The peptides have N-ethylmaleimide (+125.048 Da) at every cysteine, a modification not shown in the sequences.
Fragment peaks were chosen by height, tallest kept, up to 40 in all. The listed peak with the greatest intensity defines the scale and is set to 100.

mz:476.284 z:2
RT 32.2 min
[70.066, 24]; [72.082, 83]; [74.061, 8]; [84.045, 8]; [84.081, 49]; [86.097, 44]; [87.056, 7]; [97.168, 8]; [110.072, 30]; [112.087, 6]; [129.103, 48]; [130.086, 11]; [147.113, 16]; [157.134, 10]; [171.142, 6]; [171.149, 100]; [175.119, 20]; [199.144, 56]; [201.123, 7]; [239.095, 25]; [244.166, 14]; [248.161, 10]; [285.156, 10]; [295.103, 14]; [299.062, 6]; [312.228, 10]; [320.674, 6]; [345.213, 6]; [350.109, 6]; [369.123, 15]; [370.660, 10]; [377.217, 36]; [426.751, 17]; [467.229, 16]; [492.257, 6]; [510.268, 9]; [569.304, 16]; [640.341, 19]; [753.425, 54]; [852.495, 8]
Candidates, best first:
1. VVLAHSTPK	0.99
Mods: none
Theoretical neutral mass: 950.5549 Da
Bonds covered: 7 of 8
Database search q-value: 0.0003
Source protein: LDL receptor protein 1, isoform F (LRP1, A0A0B4KFD1)
Protein's organism: Drosophila melanogaster
Measured neutral mass: 950.553 Da
Order taken from the database: H5-S6
Peak assignments: 171.15 is a2, 72.08 is imm(V), 199.14 is b2, 753.43 is y7, 84.08 is imm(K-NH3), 129.10 is y1-H2O, 86.10 is imm(L/I), 377.22 is y7²⁺, 110.07 is imm(H), 70.07 is imm(P), 640.34 is y6, 426.75 is y8²⁺, 569.30 is y5, 147.11 is y1, 244.17 is y2, 130.09 is y1-NH3, 285.16 is y5²⁺, 312.23 is b3, 74.06 is imm(T), 852.50 is y8, 320.67 is y6²⁺, 345.21 is y3

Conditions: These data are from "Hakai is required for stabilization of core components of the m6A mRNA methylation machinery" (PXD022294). Sample species: Drosophila melanogaster. The sample: strain: S2R+; material: cells; genotype: control knockdown (lacZ dsRNA). Cleaved with trypsin. MS2 spectra: HCD, acquired on Q Exactive Plus.